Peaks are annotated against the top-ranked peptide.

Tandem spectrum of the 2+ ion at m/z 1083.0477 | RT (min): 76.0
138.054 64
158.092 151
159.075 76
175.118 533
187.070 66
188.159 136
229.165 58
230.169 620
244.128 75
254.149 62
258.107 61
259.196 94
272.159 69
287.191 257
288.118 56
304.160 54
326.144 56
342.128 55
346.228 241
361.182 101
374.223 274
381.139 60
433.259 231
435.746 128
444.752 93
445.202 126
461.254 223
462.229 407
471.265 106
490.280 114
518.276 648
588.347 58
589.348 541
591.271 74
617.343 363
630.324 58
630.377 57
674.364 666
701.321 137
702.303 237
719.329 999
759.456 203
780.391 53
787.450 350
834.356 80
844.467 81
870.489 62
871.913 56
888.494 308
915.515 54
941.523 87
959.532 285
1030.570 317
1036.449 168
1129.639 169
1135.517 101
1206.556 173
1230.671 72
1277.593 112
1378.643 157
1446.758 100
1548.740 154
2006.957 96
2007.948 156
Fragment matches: 175.118 = y1; 304.160 = y2; 361.182 = y3; 462.229 = y4; 591.271 = y5; 719.329 = y6; 834.356 = y7; 1036.449 = y9; 1135.517 = y10; 1206.556 = y11; 1277.593 = y12; 1378.643 = y13; 1548.740 = y15; 287.191 = b1; 374.223 = b2; 461.254 = b3; 518.276 = b4; 617.343 = b5; 674.364 = b6; 787.450 = b7; 888.494 = b8; 959.532 = b9; 1030.570 = b10; 1129.639 = b11; 1446.758 = b14; 158.092 = y1-NH3; 445.202 = y4-NH3; 701.321 = y6-H2O; 702.303 = y6-NH3; 870.489 = b8-H2O; 941.523 = b9-H2O; 259.196 = a1; 346.228 = a2; 433.259 = a3; 490.280 = a4; 589.348 = a5; 759.456 = a7; 159.075 = int. TG; 187.070 = int. GE; 244.128 = int. SGV; 254.149 = int. GLT-H2O; 258.107 = int. QE; 272.159 = int. GLT; 288.118 = int. ETG; 230.169 = intact tag
Leading candidate: [TMT6plex]-GSSGVGLTAAVTTDQETGER
Match confidence: 0.99
Calculated mass: 2164.0811 Da; Explained intensity: 87%; Backbone bonds with an ion: 18 of 19; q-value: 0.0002; Protein: DNA replication licensing factor MCM3 (MCM3, P25205); Position in protein: 372-391; Species: Homo sapiens; Neutral mass: 2164.081 Da; Residues whose order the peaks leave open: none

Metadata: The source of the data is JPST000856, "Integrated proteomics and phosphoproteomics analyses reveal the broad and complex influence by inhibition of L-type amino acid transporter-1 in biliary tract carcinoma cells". Species of origin: Homo sapiens. Protease: trypsin. Spectrometer: Q Exactive.